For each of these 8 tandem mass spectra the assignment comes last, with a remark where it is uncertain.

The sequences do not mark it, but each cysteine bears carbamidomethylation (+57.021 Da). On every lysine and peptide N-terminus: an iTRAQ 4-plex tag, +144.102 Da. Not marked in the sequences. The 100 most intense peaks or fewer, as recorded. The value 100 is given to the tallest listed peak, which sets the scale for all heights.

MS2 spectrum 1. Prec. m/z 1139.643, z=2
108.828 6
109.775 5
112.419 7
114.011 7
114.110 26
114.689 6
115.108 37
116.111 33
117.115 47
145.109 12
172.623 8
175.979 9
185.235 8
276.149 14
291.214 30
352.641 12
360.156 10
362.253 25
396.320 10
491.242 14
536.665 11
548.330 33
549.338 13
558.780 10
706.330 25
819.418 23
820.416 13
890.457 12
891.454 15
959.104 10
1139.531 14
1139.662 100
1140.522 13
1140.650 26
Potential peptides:
1) MTNTNLAVVFGPNLLWAK picked at isotope +1	0.90
Modifications: only the fixed ones
Matched intensity: 58%
Cleavages seen: 8 of 17
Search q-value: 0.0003
Organism: Mus musculus
Observed mass: 2277.271 Da (M+1 peak)
Peak annotations:
tag reporter 114.110
tag reporter 115.108
tag reporter 116.111
tag reporter 117.115
cleaved tag 145.109
b1 276.149
y1 291.214
y2 362.253
b3 491.242
y3 548.330
y3 iso1 549.338
b5 706.330
b6 819.418
b6 iso1 820.416
b7 890.457
b7 iso1 891.454

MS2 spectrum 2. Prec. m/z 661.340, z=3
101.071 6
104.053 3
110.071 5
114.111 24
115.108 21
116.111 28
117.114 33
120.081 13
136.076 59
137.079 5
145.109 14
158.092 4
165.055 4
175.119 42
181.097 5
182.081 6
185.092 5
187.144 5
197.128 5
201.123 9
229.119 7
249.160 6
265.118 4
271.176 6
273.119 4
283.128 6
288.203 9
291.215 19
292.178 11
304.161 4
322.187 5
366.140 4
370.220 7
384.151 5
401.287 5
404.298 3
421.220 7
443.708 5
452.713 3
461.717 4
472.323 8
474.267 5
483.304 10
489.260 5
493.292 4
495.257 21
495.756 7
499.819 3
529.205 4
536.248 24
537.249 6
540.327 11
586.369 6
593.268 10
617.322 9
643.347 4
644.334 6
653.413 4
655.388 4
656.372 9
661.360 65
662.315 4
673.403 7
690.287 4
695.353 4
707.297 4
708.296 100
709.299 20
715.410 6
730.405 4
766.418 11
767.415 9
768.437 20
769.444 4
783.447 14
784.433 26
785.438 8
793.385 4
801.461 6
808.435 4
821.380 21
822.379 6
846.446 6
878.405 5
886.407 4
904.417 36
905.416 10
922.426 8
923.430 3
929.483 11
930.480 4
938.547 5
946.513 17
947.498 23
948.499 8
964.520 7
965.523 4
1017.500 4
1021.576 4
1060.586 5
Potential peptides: unassigned
Observed mass: 1980.998 Da

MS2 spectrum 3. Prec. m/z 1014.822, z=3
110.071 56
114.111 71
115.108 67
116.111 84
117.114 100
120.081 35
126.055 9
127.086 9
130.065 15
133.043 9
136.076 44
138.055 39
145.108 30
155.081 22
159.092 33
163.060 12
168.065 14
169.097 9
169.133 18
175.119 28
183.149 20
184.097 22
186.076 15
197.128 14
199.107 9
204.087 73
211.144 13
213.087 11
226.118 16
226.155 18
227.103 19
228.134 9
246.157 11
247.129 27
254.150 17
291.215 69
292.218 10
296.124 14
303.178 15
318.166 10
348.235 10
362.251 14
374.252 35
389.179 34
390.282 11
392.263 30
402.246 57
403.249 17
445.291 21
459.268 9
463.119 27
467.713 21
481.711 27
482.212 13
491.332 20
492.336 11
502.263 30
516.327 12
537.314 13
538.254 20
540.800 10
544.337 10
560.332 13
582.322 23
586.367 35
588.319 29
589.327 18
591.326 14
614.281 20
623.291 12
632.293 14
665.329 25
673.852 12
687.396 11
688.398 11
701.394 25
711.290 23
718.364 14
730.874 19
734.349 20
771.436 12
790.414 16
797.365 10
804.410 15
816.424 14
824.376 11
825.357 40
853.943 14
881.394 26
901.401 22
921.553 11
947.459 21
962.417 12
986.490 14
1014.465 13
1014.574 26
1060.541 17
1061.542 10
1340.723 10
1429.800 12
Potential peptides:
1) EDIYCHLTSFIQNTDIMDDAIVQR picked at isotope +1	0.98
Modifications: only the fixed ones
Matched intensity: 44%
Cleavages seen: 15 of 23
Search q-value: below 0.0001
Organism: Mus musculus
Observed mass: 3041.444 Da (M+1 peak)
Peak annotations:
imm H 110.071
tag reporter 114.111
tag reporter 115.108
tag reporter 116.111
tag reporter 117.114
imm F 120.081
imm C(cam) 133.043
imm Y 136.076
cleaved tag 145.108
y1 175.119
a1 246.157
y2 303.178
b2 389.179
y3 402.246
y3 iso1 403.249
b6(2+) 481.711
b6(2+) iso1 482.212
b3 502.263
b7(2+) 538.254
y5 586.367
b9-18(2+) 623.291
b9(2+) 632.293
b4 665.329
y6 701.394
a5 797.365
y7 816.424
b5 825.357
y8 947.459
b6 962.417
y9 1060.541
y9 iso1 1061.542

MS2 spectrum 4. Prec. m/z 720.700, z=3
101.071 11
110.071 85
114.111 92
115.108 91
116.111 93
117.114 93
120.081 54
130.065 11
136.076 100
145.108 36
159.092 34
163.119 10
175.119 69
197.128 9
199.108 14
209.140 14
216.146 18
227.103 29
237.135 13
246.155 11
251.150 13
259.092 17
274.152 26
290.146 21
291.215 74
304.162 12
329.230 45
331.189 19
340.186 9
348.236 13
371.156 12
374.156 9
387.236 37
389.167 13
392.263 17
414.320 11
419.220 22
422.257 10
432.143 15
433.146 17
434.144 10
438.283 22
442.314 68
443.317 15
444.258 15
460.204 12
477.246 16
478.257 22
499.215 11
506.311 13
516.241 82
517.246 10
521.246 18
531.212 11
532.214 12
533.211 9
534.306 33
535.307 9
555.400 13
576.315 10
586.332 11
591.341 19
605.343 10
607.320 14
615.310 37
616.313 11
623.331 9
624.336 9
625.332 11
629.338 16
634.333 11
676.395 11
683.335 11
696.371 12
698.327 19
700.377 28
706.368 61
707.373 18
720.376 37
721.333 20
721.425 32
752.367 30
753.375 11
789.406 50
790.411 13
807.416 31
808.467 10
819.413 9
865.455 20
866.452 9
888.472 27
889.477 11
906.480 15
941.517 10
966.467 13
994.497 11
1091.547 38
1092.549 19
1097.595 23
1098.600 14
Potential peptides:
1) WFLDTVYPELHVPEDR	0.99
Modifications: only the fixed ones
Matched intensity: 59%
Cleavages seen: 14 of 15
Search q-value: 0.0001
Organism: Mus musculus
Observed mass: 2159.078 Da
Peak annotations:
imm H 110.071
tag reporter 114.111
tag reporter 115.108
tag reporter 116.111
tag reporter 117.114
imm F 120.081
imm Y 136.076
cleaved tag 145.108
imm W 159.092
y1 175.119
internal-VP 197.128
internal-PE-28 199.108
internal-HV-28 209.140
internal-PE 227.103
internal-HV 237.135
internal-LH 251.150
y2 290.146
b1 331.189
internal-PEL 340.186
internal-PELH 477.246
b2 478.257
y4-17 499.215
y4 516.241
y4 iso1 517.246
internal-PELHV 576.315
b3 591.341
y5 615.310
y5 iso1 616.313
b4 706.368
b4 iso1 707.373
y6 752.367
y6 iso1 753.375
b5-18 789.406
b5-18 iso1 790.411
b5 807.416
y7 865.455
y7 iso1 866.452
b6-18 888.472
b6-18 iso1 889.477
b6 906.480
y8 994.497
y9 1091.547
y9 iso1 1092.549

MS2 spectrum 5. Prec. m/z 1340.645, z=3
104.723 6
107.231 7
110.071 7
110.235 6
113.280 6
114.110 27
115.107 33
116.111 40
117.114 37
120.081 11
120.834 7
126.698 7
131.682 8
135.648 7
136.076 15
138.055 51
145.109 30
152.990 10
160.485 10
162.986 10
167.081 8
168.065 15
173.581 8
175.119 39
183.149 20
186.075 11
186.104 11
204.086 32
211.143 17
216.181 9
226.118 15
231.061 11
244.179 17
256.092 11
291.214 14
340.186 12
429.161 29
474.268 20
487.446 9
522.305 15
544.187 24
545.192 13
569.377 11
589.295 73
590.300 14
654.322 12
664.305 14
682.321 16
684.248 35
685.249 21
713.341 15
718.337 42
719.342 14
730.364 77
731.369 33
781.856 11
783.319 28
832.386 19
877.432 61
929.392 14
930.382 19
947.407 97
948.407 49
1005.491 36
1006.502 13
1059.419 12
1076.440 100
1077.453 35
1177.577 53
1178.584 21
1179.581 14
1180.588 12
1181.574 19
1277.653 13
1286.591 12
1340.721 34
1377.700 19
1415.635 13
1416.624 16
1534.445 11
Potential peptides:
1) VTEDENDEPIEIPSEDDGTVLLSTVTAQFPGACGLR picked at isotope +1	0.90
Modifications: only the fixed ones
Matched intensity: 68%
Cleavages seen: 15 of 35
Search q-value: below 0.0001
Organism: Mus musculus
Observed mass: 4018.913 Da (M+1 peak)
Peak annotations:
tag reporter 114.110
tag reporter 115.107
tag reporter 116.111
tag reporter 117.114
imm F 120.081
cleaved tag 145.109
y1 175.119
internal-PI-28 183.149
internal-PI 211.143
a1 216.181
internal-PGA 226.118
internal-DD 231.061
b1 244.179
internal-EPI 340.186
internal-PSED 429.161
b3 474.268
internal-PSEDD 544.187
internal-PSEDD iso1 545.192
b4 589.295
b4 iso1 590.300
y7-17 713.341
b5 718.337
b5 iso1 719.342
y7 730.364
y7 iso1 731.369
b6 832.386
y8 877.432
b7-18 929.392
b7-17 930.382
b7 947.407
b7 iso1 948.407
y9 1005.491
y9 iso1 1006.502
b8-17 1059.419
b8 1076.440
y11 1177.577
y11 iso1 1178.584
y11 iso2 1179.581
y11 iso3 1180.588
b10 1286.591
y13 1377.700
b11 1415.635

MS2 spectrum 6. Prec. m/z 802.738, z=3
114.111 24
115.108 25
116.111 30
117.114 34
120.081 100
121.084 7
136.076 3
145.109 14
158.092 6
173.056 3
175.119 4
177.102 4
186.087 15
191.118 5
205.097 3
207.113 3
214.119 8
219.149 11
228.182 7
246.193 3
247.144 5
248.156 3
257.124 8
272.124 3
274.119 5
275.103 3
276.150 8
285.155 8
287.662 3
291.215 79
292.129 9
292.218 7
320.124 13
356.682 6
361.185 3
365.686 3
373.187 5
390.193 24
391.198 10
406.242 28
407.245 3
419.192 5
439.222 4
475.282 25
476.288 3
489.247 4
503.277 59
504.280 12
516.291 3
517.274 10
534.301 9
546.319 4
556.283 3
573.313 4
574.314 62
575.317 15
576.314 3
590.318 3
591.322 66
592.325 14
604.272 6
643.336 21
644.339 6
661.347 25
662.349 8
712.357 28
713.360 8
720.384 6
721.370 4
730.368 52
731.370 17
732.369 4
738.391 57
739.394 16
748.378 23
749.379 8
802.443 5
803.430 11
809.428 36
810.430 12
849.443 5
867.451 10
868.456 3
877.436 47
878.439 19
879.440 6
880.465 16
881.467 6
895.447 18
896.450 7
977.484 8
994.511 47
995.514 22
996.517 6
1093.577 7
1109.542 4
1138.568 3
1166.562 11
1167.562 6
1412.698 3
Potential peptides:
1) MNLASSFVN[Deamidated]GFVNAAFGQDK	0.90
Modifications: deamidation on N9
Matched intensity: 91%
Cleavages seen: 19 of 19
Organism: Mus musculus
Observed mass: 2405.192 Da
Peak annotations:
tag reporter 114.111
tag reporter 115.108
tag reporter 116.111
tag reporter 117.114
imm F 120.081
imm F iso1 121.084
cleaved tag 145.109
internal-NA-28 158.092
internal-N[Deamidated]G 173.056
internal-GF-28 177.102
internal-NA 186.087
internal-GF 205.097
internal-VN 214.119
internal-FV-28 219.149
internal-FV 247.144
a1 248.156
internal-NAA 257.124
internal-VN[Deamidated]G 272.124
b1 276.150
internal-VNA 285.155
y1 291.215
y1 iso1 292.218
internal-N[Deamidated]GF 320.124
y5-17(2+) 361.185
b2 390.193
b2 iso1 391.198
y2 406.242
y2 iso1 407.245
internal-FVN[Deamidated]G 419.192
a3 475.282
a3 iso1 476.288
y8-17(2+) 489.247
b3 503.277
b3 iso1 504.280
y3-18 516.291
y3-17 517.274
y3 534.301
a4 546.319
y4-18 573.313
b4 574.314
b4 iso1 575.317
y4 591.322
y4 iso1 592.325
b5-18 643.336
b5-18 iso1 644.339
b5 661.347
b5 iso1 662.349
y5-18 720.384
y5-17 721.370
b6-18 730.368
b6-18 iso1 731.370
b6-18 iso2 732.369
y5 738.391
y5 iso1 739.394
b6 748.378
b6 iso1 749.379
y6 809.428
y6 iso1 810.430
a7 867.451
a7 iso1 868.456
b7-18 877.436
b7-18 iso1 878.439
b7-18 iso2 879.440
y7 880.465
y7 iso1 881.467
b7 895.447
b7 iso1 896.450
b8-17 977.484
b8 994.511
b8 iso1 995.514
b8 iso2 996.517
y9 1093.577
b9 1109.542
a10 1138.568
b10 1166.562
b10 iso1 1167.562
b12 1412.698

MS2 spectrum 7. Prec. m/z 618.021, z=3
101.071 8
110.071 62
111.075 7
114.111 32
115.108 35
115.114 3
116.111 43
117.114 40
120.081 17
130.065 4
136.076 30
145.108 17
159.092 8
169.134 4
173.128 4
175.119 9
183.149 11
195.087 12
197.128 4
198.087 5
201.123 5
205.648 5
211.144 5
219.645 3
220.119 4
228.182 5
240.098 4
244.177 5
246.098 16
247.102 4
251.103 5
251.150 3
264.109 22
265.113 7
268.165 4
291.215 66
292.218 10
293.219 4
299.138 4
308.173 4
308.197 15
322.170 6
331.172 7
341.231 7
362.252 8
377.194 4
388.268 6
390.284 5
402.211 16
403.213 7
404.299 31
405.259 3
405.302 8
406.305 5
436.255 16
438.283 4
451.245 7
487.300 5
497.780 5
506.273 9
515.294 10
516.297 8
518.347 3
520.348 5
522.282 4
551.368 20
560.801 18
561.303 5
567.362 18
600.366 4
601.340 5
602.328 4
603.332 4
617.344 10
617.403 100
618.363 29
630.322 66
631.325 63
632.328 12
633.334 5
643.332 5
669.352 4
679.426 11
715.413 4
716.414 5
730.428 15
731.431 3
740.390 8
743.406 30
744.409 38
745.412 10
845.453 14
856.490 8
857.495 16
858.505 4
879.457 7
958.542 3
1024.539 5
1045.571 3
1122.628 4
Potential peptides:
1) VPPLQQSLDYYLK	0.99
Modifications: only the fixed ones
Matched intensity: 36%
Cleavages seen: 12 of 12
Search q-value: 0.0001
Organism: Mus musculus
Observed mass: 1851.041 Da
Peptide ends: one end was not made by the enzyme
Peak annotations:
imm Q 101.071
tag reporter 114.111
tag reporter 115.108
tag reporter 115.114
tag reporter 116.111
tag reporter 117.114
imm Y 136.076
cleaved tag 145.108
b1 244.177
y1 291.215
y1 iso1 292.218
y1 iso2 293.219
internal-PPL 308.197
b2 341.231
y2 404.299
y2 iso1 405.302
y2 iso2 406.305
internal-PPLQ 436.255
b3 438.283
b4 551.368
y3 567.362
b5 679.426
y4 730.428
y4 iso1 731.431
y5 845.453
y6 958.542
y7 1045.571
b9 1122.628

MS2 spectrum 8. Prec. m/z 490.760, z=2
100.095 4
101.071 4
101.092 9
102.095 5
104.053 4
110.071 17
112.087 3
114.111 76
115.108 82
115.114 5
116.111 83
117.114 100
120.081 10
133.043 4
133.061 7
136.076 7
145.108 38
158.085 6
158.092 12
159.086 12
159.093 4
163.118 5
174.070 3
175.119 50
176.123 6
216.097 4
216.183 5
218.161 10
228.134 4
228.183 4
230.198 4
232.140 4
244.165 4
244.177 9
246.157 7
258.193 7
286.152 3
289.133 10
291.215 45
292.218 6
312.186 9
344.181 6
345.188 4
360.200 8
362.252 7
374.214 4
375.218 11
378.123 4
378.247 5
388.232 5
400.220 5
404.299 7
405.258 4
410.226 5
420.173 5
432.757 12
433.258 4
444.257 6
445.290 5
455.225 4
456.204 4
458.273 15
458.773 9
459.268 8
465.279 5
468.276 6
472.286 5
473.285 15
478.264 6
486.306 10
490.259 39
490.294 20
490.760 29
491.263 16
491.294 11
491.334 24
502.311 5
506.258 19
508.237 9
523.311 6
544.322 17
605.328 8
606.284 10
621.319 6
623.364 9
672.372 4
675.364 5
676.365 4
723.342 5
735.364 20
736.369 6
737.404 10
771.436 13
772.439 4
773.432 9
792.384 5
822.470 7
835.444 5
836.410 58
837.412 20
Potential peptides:
1) TNLAMMR	0.99
Modifications: only the fixed ones
Matched intensity: 49%
Cleavages seen: 6 of 6
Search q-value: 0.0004
Organism: Mus musculus
Observed mass: 979.505 Da
Peak annotations:
imm M 104.053
imm R-17 112.087
tag reporter 114.111
tag reporter 115.108
tag reporter 115.114
tag reporter 116.111
tag reporter 117.114
cleaved tag 145.108
y1-17 158.092
y1 175.119
y1 iso1 176.123
a1 218.161
b1 246.157
y2-17 289.133
b2 360.200
y3-17 420.173
a3 445.290
b3 473.285
precursor(2+) 490.760
precursor(2+) iso1 491.263
y4 508.237
b4 544.322
y5 621.319
b5 675.364
b5 iso1 676.365
y6 735.364
y6 iso1 736.369

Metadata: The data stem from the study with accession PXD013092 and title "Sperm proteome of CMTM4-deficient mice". In terms of species, the sample is from Mus musculus. The sample: material: sperm; itraq mix: Cmtm4 knockout and wild type. Proteins were digested with trypsin. The spectra were recorded on Q Exactive.